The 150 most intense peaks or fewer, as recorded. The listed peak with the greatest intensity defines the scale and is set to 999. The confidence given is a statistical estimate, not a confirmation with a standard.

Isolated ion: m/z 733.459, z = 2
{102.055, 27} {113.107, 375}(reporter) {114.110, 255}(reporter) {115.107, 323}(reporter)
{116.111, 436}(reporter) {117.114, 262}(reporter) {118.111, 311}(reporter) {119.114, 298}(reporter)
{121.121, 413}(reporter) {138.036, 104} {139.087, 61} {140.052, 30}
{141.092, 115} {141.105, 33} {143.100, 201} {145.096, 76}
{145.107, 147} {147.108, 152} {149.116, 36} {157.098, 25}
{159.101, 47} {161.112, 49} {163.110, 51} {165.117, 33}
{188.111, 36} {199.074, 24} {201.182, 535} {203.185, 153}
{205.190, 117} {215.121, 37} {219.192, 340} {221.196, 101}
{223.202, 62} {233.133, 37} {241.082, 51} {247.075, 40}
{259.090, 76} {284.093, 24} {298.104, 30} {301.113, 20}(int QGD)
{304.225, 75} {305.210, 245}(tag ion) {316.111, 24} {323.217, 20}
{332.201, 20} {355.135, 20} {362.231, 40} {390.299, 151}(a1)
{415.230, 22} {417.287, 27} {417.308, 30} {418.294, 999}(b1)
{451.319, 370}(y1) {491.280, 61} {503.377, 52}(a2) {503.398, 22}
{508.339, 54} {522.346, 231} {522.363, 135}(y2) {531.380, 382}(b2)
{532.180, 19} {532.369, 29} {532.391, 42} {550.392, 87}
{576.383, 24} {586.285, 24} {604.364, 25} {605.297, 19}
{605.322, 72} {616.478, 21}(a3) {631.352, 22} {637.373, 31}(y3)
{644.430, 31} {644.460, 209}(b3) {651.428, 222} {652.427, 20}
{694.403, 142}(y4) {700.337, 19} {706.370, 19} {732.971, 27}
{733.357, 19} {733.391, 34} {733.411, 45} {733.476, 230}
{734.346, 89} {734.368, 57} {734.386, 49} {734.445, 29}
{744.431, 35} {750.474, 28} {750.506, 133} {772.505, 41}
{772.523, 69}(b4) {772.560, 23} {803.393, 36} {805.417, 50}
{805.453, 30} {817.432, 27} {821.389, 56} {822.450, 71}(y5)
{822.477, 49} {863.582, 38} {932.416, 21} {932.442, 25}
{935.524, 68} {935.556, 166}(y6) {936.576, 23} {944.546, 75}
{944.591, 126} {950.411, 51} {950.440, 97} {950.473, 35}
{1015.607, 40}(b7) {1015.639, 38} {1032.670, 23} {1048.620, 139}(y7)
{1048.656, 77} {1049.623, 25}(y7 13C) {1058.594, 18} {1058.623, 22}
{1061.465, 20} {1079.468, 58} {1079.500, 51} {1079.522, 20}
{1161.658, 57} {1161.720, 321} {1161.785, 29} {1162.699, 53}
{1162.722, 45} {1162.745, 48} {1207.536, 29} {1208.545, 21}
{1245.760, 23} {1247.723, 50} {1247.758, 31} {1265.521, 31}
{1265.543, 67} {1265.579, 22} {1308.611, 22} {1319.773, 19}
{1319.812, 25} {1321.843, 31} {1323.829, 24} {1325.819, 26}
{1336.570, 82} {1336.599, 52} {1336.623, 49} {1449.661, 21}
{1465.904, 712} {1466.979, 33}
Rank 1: (itraq8)-LILQGDAK(itraq8) [secure, 99%]
Modified residues: an iTRAQ 8-plex tag on the N-terminus and an iTRAQ 8-plex tag on K8 | Chemical formula: C52[13C]14H116N16[15N]2O18 | Explained intensity: 42% | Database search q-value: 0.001 | Observed mass: 1464.903 Da | Specificity: one end was not made by the enzyme

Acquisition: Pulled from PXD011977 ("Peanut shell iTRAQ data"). The sample is from Arachis hypogaea. Conditions of this sample: run type: fraction series; material: shell; extract: high-pH reversed-phase peptide fraction; itraq channels: mixed treatment conditions. Cleavage enzyme: trypsin. Spectra were acquired on TripleTOF 5600.